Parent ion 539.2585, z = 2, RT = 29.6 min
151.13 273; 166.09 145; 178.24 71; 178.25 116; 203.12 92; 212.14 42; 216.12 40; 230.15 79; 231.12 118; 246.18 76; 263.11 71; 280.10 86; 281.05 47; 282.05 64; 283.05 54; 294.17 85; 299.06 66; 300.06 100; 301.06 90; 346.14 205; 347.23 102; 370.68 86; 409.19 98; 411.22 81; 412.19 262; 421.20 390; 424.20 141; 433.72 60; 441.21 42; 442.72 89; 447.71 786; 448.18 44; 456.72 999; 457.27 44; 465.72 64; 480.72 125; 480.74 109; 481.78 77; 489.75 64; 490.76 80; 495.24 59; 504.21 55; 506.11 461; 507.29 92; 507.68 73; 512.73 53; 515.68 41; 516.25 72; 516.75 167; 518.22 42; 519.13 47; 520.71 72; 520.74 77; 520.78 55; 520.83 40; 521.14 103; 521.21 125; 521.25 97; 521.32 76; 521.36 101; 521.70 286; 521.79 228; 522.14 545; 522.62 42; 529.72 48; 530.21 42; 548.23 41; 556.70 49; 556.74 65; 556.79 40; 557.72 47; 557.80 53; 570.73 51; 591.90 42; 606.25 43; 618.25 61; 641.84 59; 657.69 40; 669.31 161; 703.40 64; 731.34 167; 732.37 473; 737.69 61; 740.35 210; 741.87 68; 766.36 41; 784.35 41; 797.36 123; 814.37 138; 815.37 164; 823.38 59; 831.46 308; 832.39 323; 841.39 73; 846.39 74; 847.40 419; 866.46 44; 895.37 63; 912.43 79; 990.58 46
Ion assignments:
  166.09 y1
  294.17 b2
  370.68 b6^2+
  409.19 b3
  412.19 b7-H2O^2+
  421.20 b7^2+
  447.71 b8-H2O^2+
  456.72 b8^2+
  669.31 b5
  740.35 b6
  784.35 y7
  823.38 b7-H2O
  841.39 b7
  912.43 b8
Match: HRDPYATAF - high, 99%
Chemical formula: C49H68N14O14
Calculated monoisotopic mass: 1076.5039 Da
From protein: Separin (ESPL1, Q14674)
Species: Homo sapiens
Observed mass: 1076.502 Da
Order not fixed by the main ion series: H1-R2, P4-Y5
Probable second peptide in the scan: VM[Oxidation]QENITKV, 2+, precursor 539.28. Ions: y2 246.18, y3 347.23, b4 504.21, b5 618.25, y6 703.40, b6 731.34, y7 831.46, b7 832.39

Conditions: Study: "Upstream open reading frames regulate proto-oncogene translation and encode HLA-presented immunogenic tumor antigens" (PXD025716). Sample: Homo sapiens. Experimental condition: material: CD34-enriched hematopoietic progenitor cells from mobilized blood; clinical group: benign (no hematological malignancy); extract: HLA class I peptides (W6/32 immunoaffinity); method: nano-LC-MS/MS, Orbitrap Fusion Lumos, CID, positive. Digestion: none; peptides measured without protease treatment. Which fragmentation method? CID.